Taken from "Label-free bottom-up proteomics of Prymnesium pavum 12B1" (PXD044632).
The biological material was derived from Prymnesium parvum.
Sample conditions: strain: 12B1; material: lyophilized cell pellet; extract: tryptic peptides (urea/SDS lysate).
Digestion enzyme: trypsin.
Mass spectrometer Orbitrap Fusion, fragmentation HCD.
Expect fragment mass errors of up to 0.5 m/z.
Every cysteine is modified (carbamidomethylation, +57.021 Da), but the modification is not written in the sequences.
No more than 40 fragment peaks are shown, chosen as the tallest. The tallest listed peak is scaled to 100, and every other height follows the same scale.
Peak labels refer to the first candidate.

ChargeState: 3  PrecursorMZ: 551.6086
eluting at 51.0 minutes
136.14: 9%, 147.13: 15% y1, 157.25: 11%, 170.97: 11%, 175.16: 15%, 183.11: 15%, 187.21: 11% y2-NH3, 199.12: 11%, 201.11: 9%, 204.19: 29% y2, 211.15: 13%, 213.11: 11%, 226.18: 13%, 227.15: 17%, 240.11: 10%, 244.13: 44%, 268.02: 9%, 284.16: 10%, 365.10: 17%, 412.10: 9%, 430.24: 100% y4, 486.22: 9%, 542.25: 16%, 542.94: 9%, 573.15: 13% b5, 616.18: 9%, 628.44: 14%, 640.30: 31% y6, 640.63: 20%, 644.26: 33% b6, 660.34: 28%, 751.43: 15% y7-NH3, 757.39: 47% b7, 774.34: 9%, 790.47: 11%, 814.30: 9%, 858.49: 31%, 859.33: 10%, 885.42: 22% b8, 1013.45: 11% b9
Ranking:
- ACFHGAIQQPLPEGK, 99%
Mods: only the fixed ones; Molecular formula: C73H113N21O21S; Monoisotopic mass: 1651.8141 Da; Precursor error: -6.1 ppm; Cleavages seen: 8 of 14; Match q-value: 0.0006; Protein match: Uncharacterized protein (AB1Y20_010715, A0AB34ISY0); Location: 274-288; Order not fixed by the main ion series: A1-G5, P10-L11, P12-E13